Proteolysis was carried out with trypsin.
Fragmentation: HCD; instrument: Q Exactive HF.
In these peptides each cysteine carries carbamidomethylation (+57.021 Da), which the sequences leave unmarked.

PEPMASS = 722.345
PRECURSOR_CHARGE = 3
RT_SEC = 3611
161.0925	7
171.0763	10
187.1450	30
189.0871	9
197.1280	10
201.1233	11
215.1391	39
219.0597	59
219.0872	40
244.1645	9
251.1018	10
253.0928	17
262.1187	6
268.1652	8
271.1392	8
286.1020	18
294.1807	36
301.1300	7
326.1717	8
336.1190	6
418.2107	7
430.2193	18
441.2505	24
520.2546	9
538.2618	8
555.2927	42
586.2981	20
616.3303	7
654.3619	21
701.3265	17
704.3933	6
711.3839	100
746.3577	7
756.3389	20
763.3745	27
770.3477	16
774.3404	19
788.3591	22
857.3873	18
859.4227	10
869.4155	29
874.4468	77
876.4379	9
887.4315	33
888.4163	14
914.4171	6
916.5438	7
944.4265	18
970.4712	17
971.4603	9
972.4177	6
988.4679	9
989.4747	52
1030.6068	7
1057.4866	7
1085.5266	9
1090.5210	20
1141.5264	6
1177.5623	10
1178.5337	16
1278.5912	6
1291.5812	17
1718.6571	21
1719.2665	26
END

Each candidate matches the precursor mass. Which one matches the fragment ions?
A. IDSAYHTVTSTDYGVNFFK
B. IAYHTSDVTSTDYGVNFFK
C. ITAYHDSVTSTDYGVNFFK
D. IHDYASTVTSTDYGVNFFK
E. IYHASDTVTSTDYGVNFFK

C, that is, ITAYHDSVTSTDYGVNFFK. Matches (b and y ions) = 16 for A, 17 for B, 19 for C, 16 for D and 16 for E.

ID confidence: 99%
Explained peaks: internal TS-CO at 161.0925 | internal TS-H2O at 171.0763 | a2 at 187.1450 | internal TS at 189.0871 | b2-H2O at 197.1280 | internal VT at 201.1233 | b2 at 215.1391 | internal HD at 253.0928 | internal NF at 262.1187 | b3-H2O at 268.1652 | internal GVN at 271.1392 | y2 at 294.1807 | internal YH at 301.1300 | internal DYG at 336.1190 | internal GVNF at 418.2107 | y3 at 441.2505 | b10++ at 538.2618 | y4 at 555.2927 | b5 at 586.2981 | y5 at 654.3619 | b6 at 701.3265 | y6 at 711.3839 | b14++ at 756.3389 | b7-H2O at 770.3477 | b7 at 788.3591 | b8-H2O at 869.4155 | y7 at 874.4468 | b8 at 887.4315 | b9-H2O at 970.4712 | y8-H2O at 971.4603 | b9 at 988.4679 | y8 at 989.4747 | b10-H2O at 1057.4866 | y9 at 1090.5210 | y10 at 1177.5623 | y11 at 1278.5912 | b12 at 1291.5812